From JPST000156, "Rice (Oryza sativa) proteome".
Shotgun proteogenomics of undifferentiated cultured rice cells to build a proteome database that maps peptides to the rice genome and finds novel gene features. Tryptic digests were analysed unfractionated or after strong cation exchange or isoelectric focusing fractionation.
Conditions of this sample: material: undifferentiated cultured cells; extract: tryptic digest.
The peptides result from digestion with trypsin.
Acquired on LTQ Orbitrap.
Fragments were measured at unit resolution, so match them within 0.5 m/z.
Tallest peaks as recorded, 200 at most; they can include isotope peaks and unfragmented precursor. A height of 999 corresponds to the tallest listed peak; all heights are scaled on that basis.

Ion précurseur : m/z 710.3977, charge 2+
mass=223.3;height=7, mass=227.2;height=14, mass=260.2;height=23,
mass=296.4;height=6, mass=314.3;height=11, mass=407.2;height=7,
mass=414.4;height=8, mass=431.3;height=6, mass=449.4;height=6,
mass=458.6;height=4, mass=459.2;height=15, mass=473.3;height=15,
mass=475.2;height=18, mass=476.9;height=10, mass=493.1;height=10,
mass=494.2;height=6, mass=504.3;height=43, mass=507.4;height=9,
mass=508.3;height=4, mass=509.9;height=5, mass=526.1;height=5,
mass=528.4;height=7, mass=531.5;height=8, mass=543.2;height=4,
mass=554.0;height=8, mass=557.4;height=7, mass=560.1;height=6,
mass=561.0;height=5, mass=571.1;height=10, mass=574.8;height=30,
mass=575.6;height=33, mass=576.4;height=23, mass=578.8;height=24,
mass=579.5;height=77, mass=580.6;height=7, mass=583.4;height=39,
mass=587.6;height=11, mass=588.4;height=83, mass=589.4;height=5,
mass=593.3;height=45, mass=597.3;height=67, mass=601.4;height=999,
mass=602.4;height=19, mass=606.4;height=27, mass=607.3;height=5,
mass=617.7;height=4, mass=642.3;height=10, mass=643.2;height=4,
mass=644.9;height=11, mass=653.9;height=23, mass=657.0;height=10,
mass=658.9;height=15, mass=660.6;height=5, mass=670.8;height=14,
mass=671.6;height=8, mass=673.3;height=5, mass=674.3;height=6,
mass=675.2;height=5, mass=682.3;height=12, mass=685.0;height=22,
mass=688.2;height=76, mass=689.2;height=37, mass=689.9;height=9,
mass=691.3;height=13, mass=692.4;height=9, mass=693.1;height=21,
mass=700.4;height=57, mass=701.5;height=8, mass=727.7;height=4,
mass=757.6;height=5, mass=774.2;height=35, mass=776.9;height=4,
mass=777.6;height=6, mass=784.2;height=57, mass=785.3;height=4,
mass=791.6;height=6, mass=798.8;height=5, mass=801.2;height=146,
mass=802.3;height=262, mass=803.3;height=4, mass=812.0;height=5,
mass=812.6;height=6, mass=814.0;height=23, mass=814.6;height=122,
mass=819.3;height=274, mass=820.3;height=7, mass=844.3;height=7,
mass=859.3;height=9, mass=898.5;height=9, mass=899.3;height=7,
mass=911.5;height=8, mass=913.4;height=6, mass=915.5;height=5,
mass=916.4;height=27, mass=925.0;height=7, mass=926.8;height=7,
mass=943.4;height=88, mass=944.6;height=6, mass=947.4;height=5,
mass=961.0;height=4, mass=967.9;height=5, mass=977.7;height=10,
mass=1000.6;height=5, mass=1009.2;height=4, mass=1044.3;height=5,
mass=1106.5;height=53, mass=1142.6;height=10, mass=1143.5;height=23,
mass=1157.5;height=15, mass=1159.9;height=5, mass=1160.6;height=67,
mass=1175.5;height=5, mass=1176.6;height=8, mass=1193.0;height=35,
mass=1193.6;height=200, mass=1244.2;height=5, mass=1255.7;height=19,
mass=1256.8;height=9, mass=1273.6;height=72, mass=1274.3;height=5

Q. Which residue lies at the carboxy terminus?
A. Lysine, written K.

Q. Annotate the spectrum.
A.
260.2,y2 +LK
504.3,y4 +PF
601.4,y5 +P
700.4,y6 +V
814.6,y7 +N
943.4,y8 +E
1106.5,y9 +Y
1193.6,y10 +S
597.3,y10^2
653.9,y11^2 +L
606.4,b5
819.3,b7 +NV
916.4,b8 +P
1160.6,b10 +PF
1273.6,b11 +L
583.4,y5-H2O
801.2,b7-H2O
802.3,b7-NH3
1143.5,b10-NH3
588.4,b5-H2O or y10-H2O^2
602.4,y5 13C
607.3,b5 13C
701.5,y6 13C
803.3,b7-NH3 13C
820.3,b7 13C
944.6,y8 13C

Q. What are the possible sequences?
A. LLSYENVPPFLK (prob. 99%)

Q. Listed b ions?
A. b5, b7, b8, b10 and b11.

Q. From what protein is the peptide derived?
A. Nuclear pore complex protein NUP205 (OsJ_05800, B9F3W5), residues 609 to 620.